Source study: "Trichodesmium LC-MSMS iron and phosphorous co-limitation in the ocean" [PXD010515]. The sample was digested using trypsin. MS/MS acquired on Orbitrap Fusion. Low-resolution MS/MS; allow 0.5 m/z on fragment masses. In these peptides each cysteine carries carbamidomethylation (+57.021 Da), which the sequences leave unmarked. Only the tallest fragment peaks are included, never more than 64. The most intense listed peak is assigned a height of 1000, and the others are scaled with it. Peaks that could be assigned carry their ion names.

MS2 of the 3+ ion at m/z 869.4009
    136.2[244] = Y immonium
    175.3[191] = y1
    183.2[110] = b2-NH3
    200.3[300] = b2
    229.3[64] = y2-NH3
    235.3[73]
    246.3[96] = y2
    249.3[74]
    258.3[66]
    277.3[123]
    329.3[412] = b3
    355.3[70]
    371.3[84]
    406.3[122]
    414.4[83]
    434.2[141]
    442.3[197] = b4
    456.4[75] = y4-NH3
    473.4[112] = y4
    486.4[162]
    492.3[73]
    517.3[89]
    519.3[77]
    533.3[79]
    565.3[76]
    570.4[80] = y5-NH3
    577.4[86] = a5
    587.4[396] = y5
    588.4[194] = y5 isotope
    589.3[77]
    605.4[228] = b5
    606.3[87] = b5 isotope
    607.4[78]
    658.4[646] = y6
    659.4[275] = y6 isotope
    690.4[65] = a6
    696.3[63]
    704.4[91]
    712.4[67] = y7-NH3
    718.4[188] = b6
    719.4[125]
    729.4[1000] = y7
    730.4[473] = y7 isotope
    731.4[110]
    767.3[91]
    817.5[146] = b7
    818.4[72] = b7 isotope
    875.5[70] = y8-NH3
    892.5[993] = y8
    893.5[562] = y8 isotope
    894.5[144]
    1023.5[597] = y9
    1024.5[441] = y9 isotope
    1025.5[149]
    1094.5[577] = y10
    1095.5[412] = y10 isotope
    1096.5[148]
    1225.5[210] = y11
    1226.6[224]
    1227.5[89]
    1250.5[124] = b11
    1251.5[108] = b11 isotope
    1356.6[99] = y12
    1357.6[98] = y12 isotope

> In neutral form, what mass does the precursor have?
Subtract 1.00728 from the m/z and multiply the result by 3: 2605.181 Da.

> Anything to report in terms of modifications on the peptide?
Nope.

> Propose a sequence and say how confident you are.
AQEIYIVCSGEMMAMYAANNIAR
Confidence in the match: firm, 99%

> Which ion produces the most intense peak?
Identity of m/z 729.4: y7 - the last 7 residues (AANNIAR), charge 1+.